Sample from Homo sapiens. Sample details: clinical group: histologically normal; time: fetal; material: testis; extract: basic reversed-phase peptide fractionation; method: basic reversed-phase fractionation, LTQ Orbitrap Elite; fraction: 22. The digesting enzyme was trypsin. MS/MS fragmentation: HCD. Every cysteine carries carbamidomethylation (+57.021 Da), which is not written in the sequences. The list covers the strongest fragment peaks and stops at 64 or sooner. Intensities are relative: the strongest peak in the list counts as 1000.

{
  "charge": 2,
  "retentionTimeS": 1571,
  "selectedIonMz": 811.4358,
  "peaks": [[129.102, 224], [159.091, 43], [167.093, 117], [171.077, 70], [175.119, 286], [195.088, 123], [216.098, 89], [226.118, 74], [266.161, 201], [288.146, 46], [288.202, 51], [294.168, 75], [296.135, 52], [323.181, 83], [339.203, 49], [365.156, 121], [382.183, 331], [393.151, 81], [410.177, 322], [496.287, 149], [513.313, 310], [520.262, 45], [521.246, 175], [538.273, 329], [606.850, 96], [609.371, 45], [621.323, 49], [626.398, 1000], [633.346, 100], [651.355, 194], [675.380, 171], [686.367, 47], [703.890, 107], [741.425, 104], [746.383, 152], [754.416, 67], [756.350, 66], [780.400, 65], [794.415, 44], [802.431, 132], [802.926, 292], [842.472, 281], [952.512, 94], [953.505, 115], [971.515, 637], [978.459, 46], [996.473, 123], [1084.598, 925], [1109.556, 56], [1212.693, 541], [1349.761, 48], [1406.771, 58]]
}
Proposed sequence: NTGHKIETDLPQIR
Confidence: 99%
Modified residues: none; Molecular formula: C69H116N22O23; Explained intensity: 89%; Protein's organism: Homo sapiens; Stretches of unproven order: P11-Q12
Ions assigned: 167.093 (GH-CO internal), 175.119 (y1+), 195.088 (GH internal), 216.098 (b2+), 226.118 (PQ internal), 266.161 (HK internal), 288.202 (y2+), 296.135 (TGH internal), 323.181 (GHK internal), 339.203 (LPQ internal), 382.183 (a4+), 393.151 (b4-NH3+), 410.177 (b4+), 496.287 (y4-NH3+), 513.313 (y4+), 520.262 (b5-H2O+), 521.246 (b5-NH3+), 538.273 (b5+), 606.850 (y10++), 609.371 (y5-NH3+), 626.398 (y5+), 633.346 (b6-H2O+), 651.355 (b6+), 675.380 (y11++), 703.890 (y12++), 741.425 (y6+), 754.416 (y13++), 780.400 (b7+), 802.431 (parent-H2O++), 802.926 (parent-NH3++), 842.472 (y7+), 953.505 (y8-H2O+), 971.515 (y8+), 978.459 (b9-H2O+), 996.473 (b9+), 1084.598 (y9+), 1109.556 (b10+), 1212.693 (y10+), 1349.761 (y11+), 1406.771 (y12+)